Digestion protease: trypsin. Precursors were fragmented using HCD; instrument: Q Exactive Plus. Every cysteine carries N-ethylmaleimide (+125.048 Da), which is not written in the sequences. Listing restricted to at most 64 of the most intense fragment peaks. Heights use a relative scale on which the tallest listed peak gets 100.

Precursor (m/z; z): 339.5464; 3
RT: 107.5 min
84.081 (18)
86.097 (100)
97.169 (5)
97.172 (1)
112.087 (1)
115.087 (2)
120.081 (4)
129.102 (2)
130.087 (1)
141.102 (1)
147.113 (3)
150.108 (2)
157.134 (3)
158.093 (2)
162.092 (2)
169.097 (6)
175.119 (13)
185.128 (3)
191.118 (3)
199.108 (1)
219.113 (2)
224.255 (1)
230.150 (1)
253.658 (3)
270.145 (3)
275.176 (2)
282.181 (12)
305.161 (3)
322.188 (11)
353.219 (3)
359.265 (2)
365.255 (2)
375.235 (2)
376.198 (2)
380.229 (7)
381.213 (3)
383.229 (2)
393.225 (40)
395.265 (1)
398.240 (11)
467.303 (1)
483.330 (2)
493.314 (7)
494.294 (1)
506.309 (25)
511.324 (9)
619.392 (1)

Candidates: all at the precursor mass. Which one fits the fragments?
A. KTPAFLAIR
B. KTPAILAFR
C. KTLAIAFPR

Option B. Matched b and y ions stand at 4 for A, 9 for B and 2 for C.

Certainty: firm, 99%
Fragment ions:
imm(K-NH3): 84.081
imm(L/I): 86.097
imm(R-NH3): 112.087
imm(F): 120.081
internal-PA-CO: 141.102
internal-AI-CO: 157.134
y1-NH3: 158.093
internal-PA: 169.097
y1: 175.119
internal-AI: 185.128
internal-AF-CO: 191.118
internal-TP: 199.108
internal-AF: 219.113
b2: 230.150
y4++: 253.658
internal-TPA: 270.145
internal-PAI: 282.181
y2-NH3: 305.161
y2: 322.188
y3-NH3: 376.198
b4-H2O: 380.229
b4-NH3: 381.213
internal-TPAI: 383.229
y3: 393.225
internal-PAIL: 395.265
b4: 398.240
a5: 483.330
b5-H2O: 493.314
b5-NH3: 494.294
y4: 506.309
b5: 511.324
y5: 619.392